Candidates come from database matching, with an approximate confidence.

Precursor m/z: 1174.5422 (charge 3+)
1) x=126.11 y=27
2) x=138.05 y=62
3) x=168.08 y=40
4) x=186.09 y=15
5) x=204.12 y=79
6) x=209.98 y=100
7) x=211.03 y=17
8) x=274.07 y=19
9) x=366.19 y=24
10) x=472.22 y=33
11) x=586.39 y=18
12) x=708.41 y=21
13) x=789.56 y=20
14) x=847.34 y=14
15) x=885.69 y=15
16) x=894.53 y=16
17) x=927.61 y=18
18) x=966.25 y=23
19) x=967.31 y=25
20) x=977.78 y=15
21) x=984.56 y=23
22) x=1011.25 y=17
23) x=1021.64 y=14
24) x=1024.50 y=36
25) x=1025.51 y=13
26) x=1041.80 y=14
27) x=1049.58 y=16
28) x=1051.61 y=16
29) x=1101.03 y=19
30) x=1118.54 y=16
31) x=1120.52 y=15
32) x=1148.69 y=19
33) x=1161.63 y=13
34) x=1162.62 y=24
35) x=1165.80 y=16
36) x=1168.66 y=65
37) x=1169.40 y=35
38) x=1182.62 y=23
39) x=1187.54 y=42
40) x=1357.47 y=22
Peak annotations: 472.22 [y4]; 586.39 [y5 +N]; 1024.50 [y9]; 1182.62 [y11 +SA]; 1118.54 [y21 2+]; 708.41 [b7]; 1049.58 [b10 +GFH]; 1148.69 [b11 +V]; 1011.25 [b19 2+]; 894.53 [y17 2+ or b9-H2O]; 1025.51 [y9 isotope]
Suggested sequence: GLTEGLHGFHVHEFGDN[Deamidated]TAGC[Carbamidomethyl]TSAGPHFNPLSR picked at isotope +1
Match probability: 60%
Runners-up: none of these, 40%
Measured neutral mass: 3520.605 Da (M+1 peak)

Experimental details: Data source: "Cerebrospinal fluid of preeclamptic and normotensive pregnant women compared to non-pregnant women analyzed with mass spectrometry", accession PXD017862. Material from Homo sapiens was analysed. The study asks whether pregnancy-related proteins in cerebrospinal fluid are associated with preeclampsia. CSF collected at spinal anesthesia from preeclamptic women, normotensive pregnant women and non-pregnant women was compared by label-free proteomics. Experimental condition: material: cerebrospinal fluid. The digest was prepared with trypsin. Mass spectrometer: Orbitrap Fusion Lumos. Fragmentation method: HCD. Fragment masses are of low resolution, good to about 0.5 m/z.